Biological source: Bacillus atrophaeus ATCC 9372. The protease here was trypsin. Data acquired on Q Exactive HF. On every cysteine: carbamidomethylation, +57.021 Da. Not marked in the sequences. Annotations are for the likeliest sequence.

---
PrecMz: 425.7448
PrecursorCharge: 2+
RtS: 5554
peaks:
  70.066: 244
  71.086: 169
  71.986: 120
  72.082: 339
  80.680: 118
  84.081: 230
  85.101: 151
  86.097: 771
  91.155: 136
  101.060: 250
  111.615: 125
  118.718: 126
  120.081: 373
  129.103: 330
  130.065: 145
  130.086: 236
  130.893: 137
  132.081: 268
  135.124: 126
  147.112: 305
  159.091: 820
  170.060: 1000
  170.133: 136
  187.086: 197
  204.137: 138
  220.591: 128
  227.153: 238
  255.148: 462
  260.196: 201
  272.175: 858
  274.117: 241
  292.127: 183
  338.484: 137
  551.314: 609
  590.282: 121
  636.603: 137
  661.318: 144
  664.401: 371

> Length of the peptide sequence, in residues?
Length: 7 residues.

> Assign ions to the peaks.
m/z 272.175: a2
m/z 159.091: imm W
m/z 86.097: imm L/I
m/z 551.314: y5
m/z 120.081: imm F
m/z 664.401: y6
m/z 129.103: y1-H2O
m/z 147.112: y1
m/z 274.117: internal GSF-H2O
m/z 130.086: y1-NH3
m/z 84.081: imm K-NH3
m/z 260.196: y2
m/z 292.127: internal GSF

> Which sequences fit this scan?
WIGSFLK
Reliability: 98%

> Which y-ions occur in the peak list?
y1, y2, y5 and y6.

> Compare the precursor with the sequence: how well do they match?
The calculated m/z comes out at 425.7447, for an error of +0.2 ppm.

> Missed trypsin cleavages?
Zero.

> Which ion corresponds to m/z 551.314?
At m/z 551.314: y5, corresponding to the last 5 residues (GSFLK), charge 1+.